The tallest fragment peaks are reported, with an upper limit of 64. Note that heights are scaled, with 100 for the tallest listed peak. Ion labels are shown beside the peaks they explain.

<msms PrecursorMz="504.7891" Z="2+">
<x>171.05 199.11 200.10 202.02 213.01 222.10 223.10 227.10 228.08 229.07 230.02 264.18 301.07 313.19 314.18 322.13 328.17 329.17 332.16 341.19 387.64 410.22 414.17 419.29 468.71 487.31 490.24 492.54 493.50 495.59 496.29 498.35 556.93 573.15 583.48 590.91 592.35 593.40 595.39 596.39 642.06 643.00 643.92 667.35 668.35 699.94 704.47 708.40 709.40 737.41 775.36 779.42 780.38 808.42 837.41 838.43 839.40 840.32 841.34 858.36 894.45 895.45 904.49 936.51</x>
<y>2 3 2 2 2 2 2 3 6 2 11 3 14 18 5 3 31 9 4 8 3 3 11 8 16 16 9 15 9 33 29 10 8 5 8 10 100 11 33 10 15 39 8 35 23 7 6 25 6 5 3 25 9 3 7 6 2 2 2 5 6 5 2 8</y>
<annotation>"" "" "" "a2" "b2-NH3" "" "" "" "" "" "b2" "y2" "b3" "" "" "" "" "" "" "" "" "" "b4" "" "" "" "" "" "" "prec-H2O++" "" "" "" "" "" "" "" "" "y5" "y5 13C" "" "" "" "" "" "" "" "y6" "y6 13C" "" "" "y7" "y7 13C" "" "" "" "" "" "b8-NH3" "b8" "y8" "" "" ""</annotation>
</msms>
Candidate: NDALSMIIK(+4) 0.99
Chemical formula: C43H73[2H]4N11O14S
Error: +1.3 ppm
Explained intensity: 27%
Bond coverage: 6 of 8
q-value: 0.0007

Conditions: The sample is from Homo sapiens. Sample conditions: strain: 293T; material: cell lysate; extract: streptavidin affinity purification. Cleaved with trypsin. Acquired on LTQ Orbitrap Velos. MS2 resolution: low (0.5 m/z tolerance).